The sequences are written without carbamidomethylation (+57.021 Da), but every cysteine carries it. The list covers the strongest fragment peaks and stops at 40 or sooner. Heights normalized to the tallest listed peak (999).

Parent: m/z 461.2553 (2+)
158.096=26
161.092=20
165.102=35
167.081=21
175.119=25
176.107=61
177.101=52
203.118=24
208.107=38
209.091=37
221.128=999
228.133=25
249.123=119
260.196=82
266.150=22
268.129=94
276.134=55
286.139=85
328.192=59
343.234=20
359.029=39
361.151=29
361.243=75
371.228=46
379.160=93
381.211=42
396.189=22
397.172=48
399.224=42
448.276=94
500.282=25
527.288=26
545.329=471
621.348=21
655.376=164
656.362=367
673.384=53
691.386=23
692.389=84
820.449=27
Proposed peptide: TFQPSTLK 99%
Formula: C42H68N10O13
Calculated monoisotopic mass: 920.4967 Da
Precursor error: -0.7 ppm
Share of listed intensity explained: 76%
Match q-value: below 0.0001
Observed mass: 920.496 Da
Order taken from the database: L7-K8
Fragment ions: a2 = 221.13, b2 = 249.12, y2 = 260.20, int PST-H2O = 268.13, int FQ = 276.13, int PST = 286.14, y6-H2O++ = 328.19, y3-H2O = 343.23, y3 = 361.24, int PSTL = 399.22, y4 = 448.28, y5 = 545.33, y6-H2O = 655.38, y6-NH3 = 656.36, y6 = 673.38, y7 = 820.45

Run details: Sample organism: Pseudomonas aeruginosa PAO1. Conditions of this sample: material: cells; medium: M9 minimal medium; time: 16 h (mid-log phase). For digestion, trypsin was used. Measured on Q Exactive.